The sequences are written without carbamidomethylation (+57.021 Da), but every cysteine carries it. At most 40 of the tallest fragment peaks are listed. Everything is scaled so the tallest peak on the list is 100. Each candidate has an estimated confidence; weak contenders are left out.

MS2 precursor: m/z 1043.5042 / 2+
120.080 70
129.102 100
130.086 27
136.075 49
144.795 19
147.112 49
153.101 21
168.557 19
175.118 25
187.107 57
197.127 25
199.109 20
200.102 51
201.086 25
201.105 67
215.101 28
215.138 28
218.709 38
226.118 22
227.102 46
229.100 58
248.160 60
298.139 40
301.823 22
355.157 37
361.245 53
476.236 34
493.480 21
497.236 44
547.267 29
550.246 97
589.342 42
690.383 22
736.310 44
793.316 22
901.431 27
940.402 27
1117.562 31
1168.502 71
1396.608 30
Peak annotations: 147.11 (y1); 248.16 (y2); 361.25 (y3); 589.34 (y5); 690.38 (y6); 550.25 (b4); 736.31 (b6); 793.32 (b7); 940.40 (b8); 1168.50 (b10); 1396.61 (b12); 129.10 (y1-18); 130.09 (y1-17); 120.08 (Imm-F)
Best hit: RFMDGEGFLDVETPMLTK
Confidence in the match: very strong
Chemical formula: C92H144N22O29S2 | Theoretical neutral mass: 2084.9911 Da | Matched intensity: 45% | Backbone bonds with an ion: 10 of 17 | Source protein: Aspartate--tRNA ligase (aspS, B4ETP3) | Protein's organism: Proteus mirabilis | Neutral mass: 2084.994 Da

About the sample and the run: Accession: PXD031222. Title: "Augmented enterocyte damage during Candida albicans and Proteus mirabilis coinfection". Organisms in this study: Candida albicans and Proteus mirabilis HI4320. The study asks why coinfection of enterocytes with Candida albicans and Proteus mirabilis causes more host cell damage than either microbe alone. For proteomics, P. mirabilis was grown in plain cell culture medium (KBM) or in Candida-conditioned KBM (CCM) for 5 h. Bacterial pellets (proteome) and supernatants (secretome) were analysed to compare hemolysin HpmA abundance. The proteins underwent trypsin digestion. The peptides were measured on Q Exactive HF.